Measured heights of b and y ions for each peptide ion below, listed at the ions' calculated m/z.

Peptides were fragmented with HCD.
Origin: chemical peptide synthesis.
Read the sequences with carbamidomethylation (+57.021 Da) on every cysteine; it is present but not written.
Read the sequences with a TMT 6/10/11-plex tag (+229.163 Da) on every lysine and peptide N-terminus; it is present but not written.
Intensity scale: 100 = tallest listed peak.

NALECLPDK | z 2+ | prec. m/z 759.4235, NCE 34
344.213 35 b1
376.276 100 y1
415.250 44 b2
491.303 4 y2
528.334 32 b3
588.355 87 y3
657.377 32 b4
701.440 13 y4
817.408 37 b5
861.470 16 y5
930.492 27 b6
990.513 12 y6
1103.597 6 y7
1142.571 15 b8
1174.634 5 y8

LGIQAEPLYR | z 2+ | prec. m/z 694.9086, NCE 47
175.119 100 y1
338.182 17 y2
339.184 2 y5 2+
343.254 46 b1
400.276 97 b2
451.266 4 y3
513.360 86 b3
548.319 84 y4
641.418 93 b4
677.362 4 y5
712.456 39 b5
748.399 5 y6
841.498 28 b6
876.457 4 y7
938.551 2 b7
1046.563 7 y9

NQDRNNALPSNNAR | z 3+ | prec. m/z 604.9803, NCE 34
175.119 25 y1
521.765 25 b7 2+
578.307 100 b8 2+
587.299 50 b3
613.821 75 y11 2+
658.327 100 y6

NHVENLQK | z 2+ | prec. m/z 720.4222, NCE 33
344.213 57 b1
376.276 100 y1
481.272 63 b2
504.334 31 y2
548.819 19 y7 2+
580.340 48 b3
617.418 16 y3
709.383 38 b4
731.461 31 y4
823.426 22 b5
860.504 55 y5
936.510 26 b6
959.572 33 y6
1064.569 23 b7
1096.631 24 y7

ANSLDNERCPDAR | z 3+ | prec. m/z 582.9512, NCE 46
175.119 31 y1
246.156 100 y2
301.207 9 b1
361.183 2 y3
415.250 14 b2
458.236 7 y4
502.282 23 b3
509.230 2 y8 2+
565.294 3 b8 2+
615.366 5 b4
618.266 7 y5
730.393 15 b5
751.349 2 b11 2+
844.436 3 b6
973.479 3 b7

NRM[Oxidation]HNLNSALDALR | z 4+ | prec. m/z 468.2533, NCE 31
175.119 22 y1
237.637 1 y4 2+
288.203 9 y2
294.179 5 y5 2+
300.155 17 b5 3+
337.850 6 b6 3+
359.240 47 y3
375.864 20 b7 3+
392.708 8 b4 2+
404.875 18 b8 3+
449.729 26 b5 2+
474.267 100 y4
506.271 20 b6 2+
563.293 37 b7 2+
587.351 83 y5
606.809 39 b8 2+
642.327 33 b9 2+
658.388 15 y6
745.420 12 y7
756.383 1 b11 2+
859.463 3 y8

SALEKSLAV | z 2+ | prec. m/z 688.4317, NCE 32
189.123 1 y2
317.202 12 b1
388.239 10 b2
494.316 17 b5 2+
494.816 6 y7 2+
501.323 9 b3
537.832 32 b6 2+
594.374 82 b7 2+
629.892 100 b8 2+
746.497 10 y5
875.540 5 y6
988.624 5 y7
1059.661 5 y8

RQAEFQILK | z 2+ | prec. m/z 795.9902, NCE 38
376.276 100 y1
386.271 48 b1
489.360 49 y2
495.272 20 b6 2+
514.330 7 b2
551.814 10 b7 2+
585.367 7 b3
602.444 21 y3
608.356 5 b8 2+
714.410 31 b4
730.502 14 y4
861.478 10 b5
877.571 24 y5
989.537 16 b6
1006.613 6 y6
1077.651 12 y7
1102.621 13 b7
1205.709 15 y8
1215.705 19 b8

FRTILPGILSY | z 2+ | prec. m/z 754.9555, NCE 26
269.113 12 y2
564.361 38 b8 2+
620.903 100 b9 2+
649.356 25 y6
664.419 88 b10 2+
860.556 38 b5
1127.714 25 b8
1240.798 12 b9

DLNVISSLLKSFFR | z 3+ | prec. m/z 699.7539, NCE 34
322.187 12 y2
345.197 51 b1
458.281 22 b2
469.256 7 y3
513.819 10 y6 2+
556.288 26 y4
570.361 8 y7 2+
572.324 50 b3
613.877 7 y8 2+
657.393 21 y9 2+
671.393 100 b4
713.935 21 y10 2+
771.487 42 b10 2+
784.477 21 b5
815.003 15 b11 2+
820.490 15 y12 2+
877.032 26 y13 2+
888.537 21 b12 2+
913.546 14 y5
958.541 11 b7
962.071 21 b13 2+
1313.778 11 y9